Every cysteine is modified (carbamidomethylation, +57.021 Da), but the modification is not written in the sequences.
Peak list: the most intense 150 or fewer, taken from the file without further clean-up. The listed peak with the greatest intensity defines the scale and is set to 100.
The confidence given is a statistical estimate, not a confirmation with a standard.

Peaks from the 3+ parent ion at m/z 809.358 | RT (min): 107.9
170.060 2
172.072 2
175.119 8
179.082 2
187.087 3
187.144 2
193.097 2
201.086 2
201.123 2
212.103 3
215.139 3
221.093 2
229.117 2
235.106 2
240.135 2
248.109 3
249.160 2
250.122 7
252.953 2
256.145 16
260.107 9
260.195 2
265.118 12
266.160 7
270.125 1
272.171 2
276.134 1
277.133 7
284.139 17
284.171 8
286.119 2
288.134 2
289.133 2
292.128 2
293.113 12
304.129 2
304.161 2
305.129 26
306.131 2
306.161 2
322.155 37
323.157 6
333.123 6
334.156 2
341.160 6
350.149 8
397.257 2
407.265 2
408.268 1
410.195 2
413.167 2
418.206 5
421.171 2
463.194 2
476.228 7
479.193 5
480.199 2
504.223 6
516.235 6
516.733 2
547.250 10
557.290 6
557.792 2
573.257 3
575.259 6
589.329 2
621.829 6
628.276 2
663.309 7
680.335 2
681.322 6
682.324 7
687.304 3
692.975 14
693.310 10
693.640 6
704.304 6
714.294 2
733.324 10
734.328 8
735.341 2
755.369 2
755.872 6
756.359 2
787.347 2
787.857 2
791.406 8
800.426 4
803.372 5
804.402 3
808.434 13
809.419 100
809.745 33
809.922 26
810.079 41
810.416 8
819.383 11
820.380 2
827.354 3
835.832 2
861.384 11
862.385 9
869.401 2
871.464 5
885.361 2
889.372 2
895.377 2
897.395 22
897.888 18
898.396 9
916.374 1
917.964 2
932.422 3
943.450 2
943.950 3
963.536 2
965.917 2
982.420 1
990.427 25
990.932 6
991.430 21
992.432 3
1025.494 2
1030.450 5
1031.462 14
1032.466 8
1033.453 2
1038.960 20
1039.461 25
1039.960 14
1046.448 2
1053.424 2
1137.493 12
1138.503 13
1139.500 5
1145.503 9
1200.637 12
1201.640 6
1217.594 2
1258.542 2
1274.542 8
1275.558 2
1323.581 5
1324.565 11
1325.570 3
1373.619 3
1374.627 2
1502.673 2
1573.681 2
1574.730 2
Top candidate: WYPWGYAEVENPDHCDFIK
Confidence: 99%
Lower-ranked matches: nothing close
Elemental formula: C114H148N26O32S | Theoretical neutral mass: 2425.0474 Da | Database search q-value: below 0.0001 | From protein: Septin (NEMVEDRAFT_v1g239234, A7RLX3) | Location: 257-275 | Protein's organism: Nematostella vectensis | Residues whose order the peaks leave open: W1-Y2, G5-Y6, P12-D13, C15-D16, I18-K19
Peak identities: y2 = 260.195, internal GYA = 292.128, a2 = 322.155, a2 iso1 = 323.157, internal PWG = 341.160, b2 = 350.149, y3 = 407.265, y6++ = 410.195, internal GYAE = 421.171, internal YPWG = 504.223, y8++ = 516.235, y8++ iso1 = 516.733, y9++ = 573.257, internal PWGYA = 575.259, y5 = 682.324, y11++ = 687.304, y17+++ = 692.975, y17+++ iso1 = 693.310, y17+++ iso2 = 693.640, internal PWGYAE = 704.304, y13++ = 787.347, y6 = 819.383, y6 iso1 = 820.380, y15++ = 897.395, y16++ = 990.427, y16++ iso1 = 990.932, y17-NH3++ = 1030.450, y8 = 1031.462, y8 iso1 = 1032.466, y17++ = 1038.960, y17++ iso1 = 1039.461, y17++ iso2 = 1039.960, y9 = 1145.503, y10 = 1274.542, y11 = 1373.619, y11 iso1 = 1374.627, y12 = 1502.673, y13 = 1573.681
Probable second peptide in the scan: YEWFEQWENER (2+, m/z 808.34): y1 = 175.119, b2 = 293.113, y2 = 304.161, y3 = 418.206, b3 = 479.193, y4 = 547.250, y5 = 733.324, y6 = 861.384, y8 = 1137.493, y9 = 1323.581

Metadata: The sample material stems from Nematostella vectensis. enzyme=trypsin. Spectra from Q Exactive, fragmentation method HCD.